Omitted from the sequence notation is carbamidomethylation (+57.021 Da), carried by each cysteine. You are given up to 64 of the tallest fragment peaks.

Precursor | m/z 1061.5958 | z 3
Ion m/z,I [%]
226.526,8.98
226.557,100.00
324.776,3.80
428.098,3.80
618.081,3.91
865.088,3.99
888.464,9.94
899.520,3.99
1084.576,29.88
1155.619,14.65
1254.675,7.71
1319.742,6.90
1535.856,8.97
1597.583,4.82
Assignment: GVILAAPFHSAAIALSQPALVAPVPEQPYVR
P(correct): 60%
Next best: none close
Precursor neutral mass: 3181.766 Da
Peak labels:
- 888.46: y(7)
- 1084.58: y(9)
- 1155.62: y(10)
- 1254.68: y(11)
- 1535.86: y(14)
- 1319.74: b(14)
- 899.52: b(19)-H2O 2+

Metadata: The sample was obtained from Fomitopsis pinicola. The peptides result from digestion with trypsin. Spectra from Orbitrap Exploris 480.